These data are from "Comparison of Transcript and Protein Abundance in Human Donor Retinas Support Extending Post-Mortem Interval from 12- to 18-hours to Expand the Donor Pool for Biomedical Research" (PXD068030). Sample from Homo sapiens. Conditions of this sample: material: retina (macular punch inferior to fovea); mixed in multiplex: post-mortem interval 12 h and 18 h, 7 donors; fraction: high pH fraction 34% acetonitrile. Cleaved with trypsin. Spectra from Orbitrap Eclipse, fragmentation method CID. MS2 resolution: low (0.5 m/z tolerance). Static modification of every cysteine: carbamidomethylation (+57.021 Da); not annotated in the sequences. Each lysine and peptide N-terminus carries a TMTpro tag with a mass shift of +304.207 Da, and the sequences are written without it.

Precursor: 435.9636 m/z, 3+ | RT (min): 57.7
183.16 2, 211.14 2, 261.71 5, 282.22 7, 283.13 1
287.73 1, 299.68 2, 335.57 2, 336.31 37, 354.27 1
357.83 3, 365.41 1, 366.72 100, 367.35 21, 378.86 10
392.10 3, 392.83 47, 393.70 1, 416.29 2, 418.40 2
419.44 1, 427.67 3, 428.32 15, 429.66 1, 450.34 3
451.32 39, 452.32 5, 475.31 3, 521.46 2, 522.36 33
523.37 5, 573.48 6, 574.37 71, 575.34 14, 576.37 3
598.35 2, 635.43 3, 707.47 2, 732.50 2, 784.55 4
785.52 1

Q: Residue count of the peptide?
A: The peptide is 7 residues long.

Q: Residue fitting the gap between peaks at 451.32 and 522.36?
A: The step is 71.04; alanine (A) has residue mass 71.04 and matches it.

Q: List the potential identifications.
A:
1) GIVPLAK [99%]

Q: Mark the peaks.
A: 261.71 is y2++; 336.31 is b4++; 366.72 is y4++; 392.83 is b5++; 416.29 is y5++; 428.32 is b6++; 451.32 is y1; 452.32 is y1 M+1; 475.31 is b2; 522.36 is y2; 523.37 is y2 M+1; 574.37 is b3; 575.34 is b3 M+1; 635.43 is y3; 732.50 is y4; 784.55 is b5; 785.52 is b5 M+1

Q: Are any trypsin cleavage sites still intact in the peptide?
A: Missed sites: 0.

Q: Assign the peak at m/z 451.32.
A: What appears at m/z 451.32 is y1, namely the last residue (K), charge 1+.

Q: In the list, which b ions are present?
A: b2, b3, b4, b5 and b6.